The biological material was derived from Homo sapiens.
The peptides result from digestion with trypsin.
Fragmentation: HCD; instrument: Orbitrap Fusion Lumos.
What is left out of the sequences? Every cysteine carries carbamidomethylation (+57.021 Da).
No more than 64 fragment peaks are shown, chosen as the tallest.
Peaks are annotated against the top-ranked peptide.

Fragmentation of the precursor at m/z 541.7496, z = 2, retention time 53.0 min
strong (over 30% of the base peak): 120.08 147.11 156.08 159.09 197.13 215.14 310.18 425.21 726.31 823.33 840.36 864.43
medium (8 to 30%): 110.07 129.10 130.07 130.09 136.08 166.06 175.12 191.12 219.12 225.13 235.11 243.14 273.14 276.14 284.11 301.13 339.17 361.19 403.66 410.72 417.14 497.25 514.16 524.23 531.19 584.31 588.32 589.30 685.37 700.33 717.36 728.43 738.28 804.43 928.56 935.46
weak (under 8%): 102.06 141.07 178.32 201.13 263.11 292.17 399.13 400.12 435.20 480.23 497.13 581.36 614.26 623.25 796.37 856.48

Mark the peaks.
147.11 is y1 +K | 310.18 is y2 +Y | 425.21 is y3 +D | 726.31 is y5 +WD | 840.36 is y6 +N | 243.14 is b2 +EL | 129.10 is y1-H2O | 130.09 is y1-NH3 | 823.33 is y6-NH3 | 225.13 is b2-H2O | 339.17 is b3-H2O | 102.06 is a1 | 215.14 is a2 | 273.14 is internal NW-CO | 301.13 is internal NW | 417.14 is internal WDD | 531.19 is internal NWDD | 136.08 is Imm-Y | 159.09 is Imm-W

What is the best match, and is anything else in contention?
ELNWDDYK
Probability correct: 0.99
Not ruled out: none in contention

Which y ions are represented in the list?
y1, y2, y3, y5 and y6.

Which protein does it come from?
Glycerol-3-phosphate dehydrogenase, mitochondrial (GPD2, P43304), residues 580 to 587.

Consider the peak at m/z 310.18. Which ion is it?
What appears at m/z 310.18 is y2, namely the last 2 residues (YK), charge 1+.

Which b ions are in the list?
b2.